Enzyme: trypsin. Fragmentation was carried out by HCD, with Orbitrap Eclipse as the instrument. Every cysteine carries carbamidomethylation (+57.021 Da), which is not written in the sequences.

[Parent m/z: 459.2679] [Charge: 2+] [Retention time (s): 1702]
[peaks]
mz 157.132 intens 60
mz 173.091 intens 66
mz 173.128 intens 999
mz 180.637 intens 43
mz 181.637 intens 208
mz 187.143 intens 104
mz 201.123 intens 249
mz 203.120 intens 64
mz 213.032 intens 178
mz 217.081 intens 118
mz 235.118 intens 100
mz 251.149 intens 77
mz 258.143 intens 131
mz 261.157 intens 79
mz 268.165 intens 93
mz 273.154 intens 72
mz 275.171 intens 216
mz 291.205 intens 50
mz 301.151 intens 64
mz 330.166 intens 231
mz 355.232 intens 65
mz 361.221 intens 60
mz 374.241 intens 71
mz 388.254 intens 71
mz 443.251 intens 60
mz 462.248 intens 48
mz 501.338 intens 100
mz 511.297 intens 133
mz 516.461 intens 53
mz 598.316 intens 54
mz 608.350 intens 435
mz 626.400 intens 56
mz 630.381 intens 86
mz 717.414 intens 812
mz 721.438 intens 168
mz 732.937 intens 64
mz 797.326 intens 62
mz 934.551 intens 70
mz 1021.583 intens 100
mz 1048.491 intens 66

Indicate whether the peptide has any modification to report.
Negative.

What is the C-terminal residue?
Lysine, symbol K.

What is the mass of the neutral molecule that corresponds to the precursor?
By the relation M = (m/z − 1.00728) × 2, M is 916.521 Da.

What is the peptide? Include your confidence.
#1 SLSELIQK (99%)

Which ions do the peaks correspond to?
173.128 a_2 | 201.123 b_2 | 217.081 internal SE | 258.143 y_2-NH3 | 275.171 y_2 | 330.166 internal LSE | 355.232 internal LIQ | 388.254 y_3 | 443.251 internal LSEL | 501.338 y_4 | 630.381 y_5 | 717.414 y_6

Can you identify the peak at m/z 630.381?
The peak at m/z 630.381 comes from y_5, that is, the last 5 residues (ELIQK), charge 1+.